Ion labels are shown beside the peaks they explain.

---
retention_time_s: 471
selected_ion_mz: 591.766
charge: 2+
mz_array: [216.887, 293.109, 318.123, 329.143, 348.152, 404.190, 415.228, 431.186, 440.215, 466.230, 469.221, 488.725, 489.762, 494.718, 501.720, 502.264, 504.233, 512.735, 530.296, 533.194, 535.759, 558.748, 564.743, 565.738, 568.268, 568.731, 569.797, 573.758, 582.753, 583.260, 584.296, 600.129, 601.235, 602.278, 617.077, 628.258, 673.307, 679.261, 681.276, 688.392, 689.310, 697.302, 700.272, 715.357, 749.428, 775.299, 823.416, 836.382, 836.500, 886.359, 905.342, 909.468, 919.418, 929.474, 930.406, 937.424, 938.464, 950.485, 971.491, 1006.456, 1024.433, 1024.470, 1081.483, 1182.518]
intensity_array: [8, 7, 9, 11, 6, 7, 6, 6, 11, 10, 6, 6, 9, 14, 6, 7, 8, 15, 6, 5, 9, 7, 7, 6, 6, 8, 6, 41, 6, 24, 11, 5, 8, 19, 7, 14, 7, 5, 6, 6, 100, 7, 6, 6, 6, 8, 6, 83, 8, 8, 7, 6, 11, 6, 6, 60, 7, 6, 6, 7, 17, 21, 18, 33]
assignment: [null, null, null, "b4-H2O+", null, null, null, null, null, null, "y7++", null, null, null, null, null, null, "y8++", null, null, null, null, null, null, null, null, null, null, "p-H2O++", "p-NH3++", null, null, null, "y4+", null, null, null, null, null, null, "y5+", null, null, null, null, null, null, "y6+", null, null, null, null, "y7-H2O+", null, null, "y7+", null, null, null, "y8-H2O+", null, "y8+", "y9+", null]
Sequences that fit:
- TGSTFSYEYK, probability 0.99
Mods: none
Formula: C54H75N11O19
Monoisotopic mass: 1181.5241 Da
Backbone bonds with an ion: 6 of 9
Neutral mass: 1181.517 Da
Peptide ends: one end was not made by the enzyme
Residues whose order the peaks leave open: Y7-K10

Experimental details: Protein digestion was performed with trypsin. Fragment spectra were generated by CID and measured on timsTOF Pro.